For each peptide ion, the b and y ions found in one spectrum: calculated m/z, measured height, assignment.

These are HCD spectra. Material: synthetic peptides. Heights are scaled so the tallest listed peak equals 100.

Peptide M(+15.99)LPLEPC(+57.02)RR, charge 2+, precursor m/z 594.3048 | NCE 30
175.12[50.5](y1) 261.13[12.4](b2) 294.66[13.4](y4²⁺) 464.25[100.0](y7²⁺) 588.30[35.3](y4) 927.48[28.3](y7)

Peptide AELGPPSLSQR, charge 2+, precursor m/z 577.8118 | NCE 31
175.12[2.5](y1) 201.09[39.4](b2) 303.18[1.4](y2) 314.17[3.9](b3) 344.19[8.8](y6²⁺) 371.19[4.0](b4) 390.21[5.0](y3) 392.72[100.0](y7²⁺)
421.23[5.8](y8²⁺) 468.25[0.4](b5) 477.77[3.4](y9²⁺) 503.29[2.9](y4) 590.33[6.3](y5) 652.33[0.3](b7) 687.38[37.7](y6) 784.43[42.1](y7)
841.45[55.4](y8) 954.54[14.6](y9)

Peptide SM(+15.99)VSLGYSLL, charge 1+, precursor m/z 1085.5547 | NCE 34
132.10[0.7](y1) 235.07[100.0](b2) 245.19[6.7](y2) 332.22[2.7](y3) 334.14[43.6](b3) 495.28[1.1](y4) 591.28[10.3](b6) 665.39[1.4](y6)
754.34[2.8](b7) 841.38[1.5](b8)

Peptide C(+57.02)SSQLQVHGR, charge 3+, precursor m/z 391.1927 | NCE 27
175.12[36.9](y1) 185.10[24.4](y3²⁺) 232.14[39.1](y2) 234.64[11.6](y4²⁺) 248.07[15.2](b2) 298.67[3.0](y5²⁺) 335.10[4.8](b3) 355.21[39.8](y6²⁺)
369.20[100.0](y3) 419.24[10.5](y7²⁺) 462.75[37.1](y8²⁺) 468.27[89.2](y4) 506.27[35.3](y9²⁺) 576.24[5.5](b5) 596.33[61.8](y5) 709.41[47.4](y6)

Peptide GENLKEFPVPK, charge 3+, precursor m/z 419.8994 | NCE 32
147.11[12.6](y1) 187.07[14.0](b2) 220.65[12.4](y4²⁺) 244.17[100.0](y2) 294.18[1.5](y5²⁺) 301.11[8.0](b3) 343.23[5.6](y3) 414.20[4.3](b4)
422.75[3.8](y7²⁺) 440.29[15.3](y4) 458.23[0.3](b8²⁺) 479.29[1.8](y8²⁺) 536.31[3.1](y9²⁺) 542.29[1.6](b5) 587.36[4.2](y5) 600.83[0.3](y10²⁺)
671.34[10.9](b6) 716.40[5.5](y6) 818.40[3.5](b7) 844.49[5.2](y7) 957.58[0.5](y8)

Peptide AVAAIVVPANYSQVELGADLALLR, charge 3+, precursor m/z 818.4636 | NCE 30
171.11[15.0](b2) 175.12[19.4](y1) 242.15[30.7](b3) 313.19[42.0](b4) 401.29[7.0](y3) 426.27[41.9](b5) 472.32[7.5](y4) 525.34[56.7](b6)
585.41[18.5](y5) 624.41[23.4](b7) 700.44[15.9](y6) 771.47[19.6](y7) 774.43[5.1](y14²⁺) 828.49[100.0](y8) 915.49[32.9](y17²⁺) 941.58[45.0](y9)
965.03[8.6](y18²⁺) 1070.62[59.6](y10) 1169.69[21.5](y11) 1384.78[17.3](y13)

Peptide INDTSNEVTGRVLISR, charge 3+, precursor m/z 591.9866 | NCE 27
175.12[1.1](y1) 228.13[12.7](b2) 262.15[0.4](y2) 343.16[5.2](b3) 375.24[0.7](y3) 400.76[2.0](y7²⁺) 444.21[1.7](b4) 451.28[5.3](y8²⁺)
488.32[0.5](y4) 500.82[6.5](y9²⁺) 565.34[4.8](y10²⁺) 587.39[0.4](y5) 622.36[12.9](y11²⁺) 665.88[39.0](y12²⁺) 716.40[39.0](y13²⁺) 756.90[0.3](b14²⁺)
773.91[100.0](y14²⁺) 800.42[0.2](b15²⁺) 830.93[85.9](y15²⁺)

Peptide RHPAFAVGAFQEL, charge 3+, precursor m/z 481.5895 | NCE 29
132.10[57.9](y1) 196.11[1.1](b3²⁺) 231.63[3.6](b4²⁺) 261.14[3.8](y2) 294.17[8.8](b2) 305.17[11.4](b5²⁺) 340.68[23.5](b6²⁺) 389.20[1.3](y3)
390.22[18.4](b7²⁺) 391.22[1.1](b3) 418.73[100.0](b8²⁺) 454.25[62.5](b9²⁺) 462.26[7.0](b4) 527.78[6.6](b10²⁺) 591.81[6.4](b11²⁺) 609.33[7.1](b5)
680.36[19.1](b6) 779.43[9.1](b7) 836.45[13.6](b8) 907.49[33.6](b9) 1054.56[8.6](b10)